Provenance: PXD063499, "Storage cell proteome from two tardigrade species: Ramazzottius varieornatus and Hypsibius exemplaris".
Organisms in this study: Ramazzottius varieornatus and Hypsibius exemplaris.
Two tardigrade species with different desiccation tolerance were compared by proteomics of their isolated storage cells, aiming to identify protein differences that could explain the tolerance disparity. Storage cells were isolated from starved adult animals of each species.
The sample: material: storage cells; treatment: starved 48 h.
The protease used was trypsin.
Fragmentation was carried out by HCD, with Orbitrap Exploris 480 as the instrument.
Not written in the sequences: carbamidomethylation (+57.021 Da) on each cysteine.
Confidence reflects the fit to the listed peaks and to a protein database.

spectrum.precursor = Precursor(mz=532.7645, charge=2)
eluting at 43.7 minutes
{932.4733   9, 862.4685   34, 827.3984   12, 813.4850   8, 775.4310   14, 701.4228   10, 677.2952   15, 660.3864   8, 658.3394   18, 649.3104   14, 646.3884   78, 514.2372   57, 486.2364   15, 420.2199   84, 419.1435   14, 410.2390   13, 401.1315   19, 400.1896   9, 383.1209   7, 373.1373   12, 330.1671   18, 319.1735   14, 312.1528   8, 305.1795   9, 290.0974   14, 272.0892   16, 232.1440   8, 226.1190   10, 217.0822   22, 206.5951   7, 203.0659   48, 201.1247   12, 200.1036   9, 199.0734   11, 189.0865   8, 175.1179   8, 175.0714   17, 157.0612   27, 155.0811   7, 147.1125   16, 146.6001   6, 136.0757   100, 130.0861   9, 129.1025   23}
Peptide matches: {"SDSELLTSGR": "99%"}
Chemical formula: C42H73N13O19
Mass error: -0.1 ppm
Bonds covered: 7 of 9
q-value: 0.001
Protein: Protein-L-isoaspartate(D-aspartate) O-methyltransferase (RvY_04746-1, A0A1D1V2K6)
Position in protein: 176-185
Organism: Ramazzottius varieornatus
Precursor neutral mass: 1063.514 Da
Order not fixed by the main ion series: S1-D2
Marked peaks:
- 175.0714: a2
- 175.1179: y1
- 189.0865: int. TS
- 199.0734: int. SE-H2O
- 203.0659: b2
- 217.0822: int. SE
- 232.1440: y2
- 272.0892: b3-H2O
- 290.0974: b3
- 312.1528: int. SEL-H2O
- 319.1735: y3
- 330.1671: int. SEL
- 401.1315: b4-H2O
- 419.1435: b4
- 420.2199: y4
- 646.3884: y6
- 775.4310: y7
- 862.4685: y8